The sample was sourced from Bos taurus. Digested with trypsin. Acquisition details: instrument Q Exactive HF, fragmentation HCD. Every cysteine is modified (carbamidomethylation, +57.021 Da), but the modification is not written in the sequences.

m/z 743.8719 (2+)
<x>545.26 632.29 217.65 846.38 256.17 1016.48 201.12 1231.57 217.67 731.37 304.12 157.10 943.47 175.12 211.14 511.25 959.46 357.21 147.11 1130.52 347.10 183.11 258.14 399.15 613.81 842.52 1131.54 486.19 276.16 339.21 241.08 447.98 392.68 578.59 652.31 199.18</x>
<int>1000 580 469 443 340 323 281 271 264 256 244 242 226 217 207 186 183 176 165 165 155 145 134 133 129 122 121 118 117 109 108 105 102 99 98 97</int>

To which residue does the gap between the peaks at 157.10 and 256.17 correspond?
Gap: 99.07 | Match: valine (V) | Residue mass: 99.07

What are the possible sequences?
GVVTNGLDVSPGDEK [0.99]

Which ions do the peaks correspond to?
147.11 = y1; 157.10 = b2; 183.11 = internal VT-H2O; 201.12 = internal VT; 256.17 = b3; 258.14 = y2-H2O; 276.16 = y2; 339.21 = b4-H2O; 357.21 = b4; 399.15 = internal PGDE; 511.25 = b6-NH3; 545.26 = y5; 632.29 = y6; 731.37 = y7; 846.38 = y8; 959.46 = y9; 1016.48 = y10; 1130.52 = y11; 1231.57 = y12